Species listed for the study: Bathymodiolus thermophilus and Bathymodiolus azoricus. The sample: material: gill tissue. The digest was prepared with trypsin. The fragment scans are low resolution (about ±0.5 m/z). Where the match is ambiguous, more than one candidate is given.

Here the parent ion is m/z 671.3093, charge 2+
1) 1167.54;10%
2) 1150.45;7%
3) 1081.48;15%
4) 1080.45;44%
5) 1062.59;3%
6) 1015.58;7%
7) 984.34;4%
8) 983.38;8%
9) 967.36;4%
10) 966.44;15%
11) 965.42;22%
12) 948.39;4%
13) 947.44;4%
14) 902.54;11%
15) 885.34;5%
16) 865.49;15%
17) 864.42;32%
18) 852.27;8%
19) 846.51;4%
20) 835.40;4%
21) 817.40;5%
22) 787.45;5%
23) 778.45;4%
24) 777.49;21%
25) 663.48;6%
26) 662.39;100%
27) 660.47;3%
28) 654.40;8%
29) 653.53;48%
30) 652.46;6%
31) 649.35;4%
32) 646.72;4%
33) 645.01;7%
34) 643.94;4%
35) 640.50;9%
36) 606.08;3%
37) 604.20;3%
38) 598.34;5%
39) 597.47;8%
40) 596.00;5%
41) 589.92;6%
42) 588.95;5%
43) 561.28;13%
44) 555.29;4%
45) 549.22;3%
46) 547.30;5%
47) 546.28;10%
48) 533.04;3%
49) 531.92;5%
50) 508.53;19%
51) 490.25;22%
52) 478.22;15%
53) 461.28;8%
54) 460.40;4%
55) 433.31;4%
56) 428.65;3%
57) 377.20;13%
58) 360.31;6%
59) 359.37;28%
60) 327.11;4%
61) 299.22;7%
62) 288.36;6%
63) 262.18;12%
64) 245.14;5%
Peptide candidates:
#1 FNDTSDTAMAIR [secure]
Calculated mass: 1340.6031 Da
Mass error: +0.7 ppm
Intensity explained: 48%
Cleavages seen: 9 of 11
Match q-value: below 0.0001
Measured neutral mass: 1340.604 Da
Stretches of unproven order: F1-N2, D6-T7
Assignments:
1) 1167.54;10% = b11
2) 1150.45;7% = b11-NH3
3) 1081.48;15% = y10 M+1
4) 1080.45;44% = y10
5) 1062.59;3% = y10-H2O
6) 1015.58;7% = none
7) 984.34;4% = b9 M+1
8) 983.38;8% = b9
9) 967.36;4% = none
10) 966.44;15% = none
11) 965.42;22% = y9 or b9-H2O
12) 948.39;4% = none
13) 947.44;4% = y9-H2O
14) 902.54;11% = none
15) 885.34;5% = none
16) 865.49;15% = y8 M+1
17) 864.42;32% = y8
18) 852.27;8% = b8
19) 846.51;4% = y8-H2O
20) 835.40;4% = b8-NH3
21) 817.40;5% = none
22) 787.45;5% = none
23) 778.45;4% = y7 M+1
24) 777.49;21% = y7
25) 663.48;6% = none
26) 662.39;100% = none
27) 660.47;3% = none
28) 654.40;8% = none
29) 653.53;48% = none
30) 652.46;6% = none
31) 649.35;4% = none
32) 646.72;4% = none
33) 645.01;7% = none
34) 643.94;4% = none
35) 640.50;9% = none
36) 606.08;3% = none
37) 604.20;3% = none
38) 598.34;5% = none
39) 597.47;8% = none
40) 596.00;5% = none
41) 589.92;6% = none
42) 588.95;5% = none
43) 561.28;13% = y5
44) 555.29;4% = none
45) 549.22;3% = none
46) 547.30;5% = none
47) 546.28;10% = none
48) 533.04;3% = none
49) 531.92;5% = none
50) 508.53;19% = none
51) 490.25;22% = y4
52) 478.22;15% = b4
53) 461.28;8% = b4-NH3
54) 460.40;4% = none
55) 433.31;4% = none
56) 428.65;3% = none
57) 377.20;13% = b3
58) 360.31;6% = y3 M+1
59) 359.37;28% = y3
60) 327.11;4% = none
61) 299.22;7% = none
62) 288.36;6% = y2
63) 262.18;12% = b2
64) 245.14;5% = b2-NH3